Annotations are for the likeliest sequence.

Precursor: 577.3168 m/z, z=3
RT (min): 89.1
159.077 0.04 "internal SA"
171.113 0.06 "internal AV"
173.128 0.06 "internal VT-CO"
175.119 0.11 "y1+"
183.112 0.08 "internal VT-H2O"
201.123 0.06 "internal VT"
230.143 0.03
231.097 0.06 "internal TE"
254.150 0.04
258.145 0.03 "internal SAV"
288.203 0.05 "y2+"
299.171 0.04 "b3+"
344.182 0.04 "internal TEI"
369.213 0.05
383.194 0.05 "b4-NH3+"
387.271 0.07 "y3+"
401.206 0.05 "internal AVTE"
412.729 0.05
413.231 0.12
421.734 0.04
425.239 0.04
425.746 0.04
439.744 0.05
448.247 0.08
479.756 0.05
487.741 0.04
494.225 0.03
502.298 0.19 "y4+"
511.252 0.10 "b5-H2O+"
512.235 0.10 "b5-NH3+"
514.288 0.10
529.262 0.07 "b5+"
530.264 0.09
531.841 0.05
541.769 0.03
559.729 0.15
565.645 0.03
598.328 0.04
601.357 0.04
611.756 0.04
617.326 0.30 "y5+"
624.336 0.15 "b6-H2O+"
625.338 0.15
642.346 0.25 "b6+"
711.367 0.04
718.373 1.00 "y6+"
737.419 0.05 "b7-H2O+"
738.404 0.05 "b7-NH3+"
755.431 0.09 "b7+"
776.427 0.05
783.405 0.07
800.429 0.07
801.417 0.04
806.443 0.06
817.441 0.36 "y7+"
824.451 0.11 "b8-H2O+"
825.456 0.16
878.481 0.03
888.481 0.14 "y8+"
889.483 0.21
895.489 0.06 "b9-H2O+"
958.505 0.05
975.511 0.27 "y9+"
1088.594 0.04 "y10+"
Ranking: {"QAVTEILSAVTDDVLR": 0.99}
Mods: none; Molecular formula: C74H128N20O27; Calculated mass: 1728.9258 Da; Error: +1.6 ppm; Bond coverage: 12 of 15; Taxon: Toxoplasma gondii; Measured neutral mass: 1728.929 Da; Residues the ladder does not order: Q1-V3, T4-E5

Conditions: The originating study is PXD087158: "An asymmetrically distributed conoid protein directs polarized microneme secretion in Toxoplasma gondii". The sample was prepared from Toxoplasma gondii ME49. Biotinylated proteins enriched on streptavidin magnetic beads, separated by SDS-PAGE, in-gel reduced, alkylated and trypsin-digested; peptides analysed by LC-MS/MS on Orbitrap Astral and Orbitrap Eclipse. Sample details: extract: streptavidin enrichment of biotinylated proteins, in-gel tryptic digest. Peptides were generated by digestion with trypsin.